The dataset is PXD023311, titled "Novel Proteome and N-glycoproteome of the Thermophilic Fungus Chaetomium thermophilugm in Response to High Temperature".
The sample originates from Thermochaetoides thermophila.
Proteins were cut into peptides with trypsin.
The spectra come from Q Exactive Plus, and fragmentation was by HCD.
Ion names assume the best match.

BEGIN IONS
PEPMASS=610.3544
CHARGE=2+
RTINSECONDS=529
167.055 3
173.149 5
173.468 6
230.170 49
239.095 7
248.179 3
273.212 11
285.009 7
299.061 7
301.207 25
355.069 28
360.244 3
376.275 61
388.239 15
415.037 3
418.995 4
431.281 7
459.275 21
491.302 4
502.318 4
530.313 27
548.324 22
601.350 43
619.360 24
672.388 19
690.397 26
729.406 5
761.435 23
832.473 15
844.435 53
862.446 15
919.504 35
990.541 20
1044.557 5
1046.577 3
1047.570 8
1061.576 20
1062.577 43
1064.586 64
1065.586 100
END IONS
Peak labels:
whole tag 230.170
a(1) 273.212
b(1) 301.207
a(2) 360.244
y(1) 376.275
b(2) 388.239
a(3) 431.281
b(3) 459.275
y(2) 491.302
a(4) 502.318
b(4) 530.313
y(3) 548.324
b(5) 601.350
y(4) 619.360
b(6) 672.388
y(5) 690.397
b(7) 729.406
y(6) 761.435
y(7) 832.473
b(8) 844.435
y(8) 919.504
Peptide call: [+229.1629]-ASAAAAGDK[+229.1629]
Assignment confidence: 0.99
Other candidates: none found
Modified residues: a TMT 6/10/11-plex tag on the N-terminus and a TMT 6/10/11-plex tag on K9
Formula: C46[13C]8H92N12[15N]2O17
Error: -2.6 ppm
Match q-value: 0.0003
Protein's organism: Chaetomium thermophilum
Neutral mass: 1218.694 Da
Residues whose order the peaks leave open: none